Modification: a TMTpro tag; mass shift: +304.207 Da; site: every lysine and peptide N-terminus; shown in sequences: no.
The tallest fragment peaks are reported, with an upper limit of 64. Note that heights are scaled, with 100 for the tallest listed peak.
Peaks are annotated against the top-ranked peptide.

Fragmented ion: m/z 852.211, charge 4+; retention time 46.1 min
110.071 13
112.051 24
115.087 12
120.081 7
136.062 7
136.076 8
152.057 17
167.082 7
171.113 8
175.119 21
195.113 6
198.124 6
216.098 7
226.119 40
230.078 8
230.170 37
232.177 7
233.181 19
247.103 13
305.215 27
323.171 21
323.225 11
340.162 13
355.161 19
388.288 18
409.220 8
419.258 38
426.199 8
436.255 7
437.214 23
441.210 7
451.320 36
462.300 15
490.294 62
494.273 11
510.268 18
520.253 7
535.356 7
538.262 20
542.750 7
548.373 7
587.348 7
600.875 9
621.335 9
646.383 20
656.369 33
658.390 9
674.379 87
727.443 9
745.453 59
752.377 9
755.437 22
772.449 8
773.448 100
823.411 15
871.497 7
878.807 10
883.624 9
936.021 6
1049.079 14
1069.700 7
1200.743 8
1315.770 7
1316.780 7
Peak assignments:
195.113 PP internal
198.124 PQ-CO internal
216.098 NT internal
226.119 PQ internal
305.215 tag ion
323.171 PPQ internal
340.162 PQN internal
355.161 PQE internal
419.258 b1
426.199 PQEA internal
437.214 PPQN internal
441.210 PQNT internal
451.320 y1
462.300 a2
490.294 b2
535.356 y3²⁺
538.262 PPQNT internal
587.348 b3
600.875 y4²⁺
646.383 a4
656.369 b4-H2O
658.390 y5²⁺
674.379 b4
745.453 a5
755.437 b5-H2O
773.448 b5
871.497 y9²⁺
883.624 y2
936.021 y10²⁺
1069.700 y3
1200.743 y4
1315.770 y5
1316.780 y5+i
What it could be:
1) NAPSVPPQNTPQEAQQVDMWKK (confidence 99%)
Mods: only the fixed ones
Elemental formula: C132[13C]21H244N34[15N]6O44S
Calculated mass: 3404.8332 Da
Matched intensity: 67%
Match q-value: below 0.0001
Organism: Homo sapiens
Precursor neutral mass: 3404.815 Da

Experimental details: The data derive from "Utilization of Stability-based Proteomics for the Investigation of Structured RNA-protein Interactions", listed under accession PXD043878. Organism: Homo sapiens. Sample details: strain: LNCaP; material: nuclear lysate. Protease for the digest: trypsin. Data were collected with HCD fragmentation on Orbitrap Exploris 480.